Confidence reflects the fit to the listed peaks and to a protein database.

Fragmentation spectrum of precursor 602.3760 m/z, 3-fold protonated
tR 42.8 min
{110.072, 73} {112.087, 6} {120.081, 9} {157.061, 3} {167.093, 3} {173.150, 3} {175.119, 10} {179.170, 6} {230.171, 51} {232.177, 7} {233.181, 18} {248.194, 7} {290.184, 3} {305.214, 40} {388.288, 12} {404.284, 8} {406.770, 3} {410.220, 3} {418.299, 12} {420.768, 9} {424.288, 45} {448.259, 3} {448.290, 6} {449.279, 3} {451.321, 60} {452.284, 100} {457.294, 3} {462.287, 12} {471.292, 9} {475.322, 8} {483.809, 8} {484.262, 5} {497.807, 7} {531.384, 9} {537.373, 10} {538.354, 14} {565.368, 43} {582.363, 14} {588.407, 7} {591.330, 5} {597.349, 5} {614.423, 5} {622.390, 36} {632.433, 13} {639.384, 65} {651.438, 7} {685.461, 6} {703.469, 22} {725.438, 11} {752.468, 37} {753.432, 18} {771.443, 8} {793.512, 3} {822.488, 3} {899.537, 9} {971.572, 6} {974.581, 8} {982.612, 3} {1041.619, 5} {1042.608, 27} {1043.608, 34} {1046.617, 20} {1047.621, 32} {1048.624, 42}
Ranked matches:
1. [+304.2071]-LLTAHTAAALSK[+304.2071], probability 0.99
Modified residues: a TMTpro tag on the N-terminus and a TMTpro tag on K12 | Elemental formula: C69[13C]14H143N17[15N]4O22 | Precursor mass error: -0.3 ppm | Share of listed intensity explained: 28% | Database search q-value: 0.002 | Species: Mus musculus
Explained peaks: imm. H = 110.072; tag ion = 305.214; b1 = 418.299; b5²⁺ = 420.768; y1 = 451.321; b6-H2O²⁺ = 462.287; b6²⁺ = 471.292; b7-H2O²⁺ = 497.807; b2 = 531.384; y2 = 538.354; b3-H2O = 614.423; b3 = 632.433; y3 = 651.438; b4-H2O = 685.461; b4 = 703.469; y5 = 793.512

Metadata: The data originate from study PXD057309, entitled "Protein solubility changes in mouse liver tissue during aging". Taxonomy: Mus musculus. Sample conditions: run type: fraction series; material: liver; fraction: 15. Protease for the digest: trypsin. Acquired on Orbitrap Exploris 480 with HCD.